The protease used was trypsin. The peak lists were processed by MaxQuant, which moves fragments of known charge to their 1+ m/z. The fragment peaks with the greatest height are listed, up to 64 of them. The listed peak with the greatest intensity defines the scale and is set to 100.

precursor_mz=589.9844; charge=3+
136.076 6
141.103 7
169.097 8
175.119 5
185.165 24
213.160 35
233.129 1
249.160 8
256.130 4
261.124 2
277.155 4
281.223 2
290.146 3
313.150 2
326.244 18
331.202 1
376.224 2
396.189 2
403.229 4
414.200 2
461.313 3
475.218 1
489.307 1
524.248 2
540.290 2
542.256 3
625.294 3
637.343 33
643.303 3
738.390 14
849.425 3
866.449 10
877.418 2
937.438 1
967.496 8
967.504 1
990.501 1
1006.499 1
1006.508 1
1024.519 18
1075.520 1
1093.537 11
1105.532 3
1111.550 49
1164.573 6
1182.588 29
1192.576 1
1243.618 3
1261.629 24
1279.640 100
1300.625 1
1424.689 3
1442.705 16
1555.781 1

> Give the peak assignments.
175.119 y1, 290.146 y2, 403.229 y3, 540.290 y4, 637.343 y5, 738.390 y6, 866.449 y7, 967.496 y8, 1024.519 y9, 1111.550 y10, 1182.588 y11, 1279.640 y12, 1442.705 y13, 1555.781 y14, 213.160 b2, 326.244 b3, 489.307 b4, 849.425 y7-NH3, 1006.508 y9-H2O, 1093.537 y10-H2O, 1164.573 y11-H2O, 1261.629 y12-H2O, 1424.689 y13-H2O, 185.165 a2, 461.313 a4, 141.103 internal PA-CO, 169.097 internal PA, 233.129 internal YP-CO, 249.160 internal LY-CO, 256.130 internal PAS, 261.124 internal YP, 277.155 internal LY, 313.150 internal PASG, 376.224 internal VLY, 414.200 internal PASGT, 542.256 internal PASGTQ, 136.076 immonium Y

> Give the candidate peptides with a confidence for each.
LVLYPASGTQTPHLDR [almost certain, 99%]

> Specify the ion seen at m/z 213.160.
It is b2 at m/z 213.160: the first 2 residues (LV), charge 1+.

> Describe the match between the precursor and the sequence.
A theoretical m/z of 589.9845 puts the error at -0.1 ppm.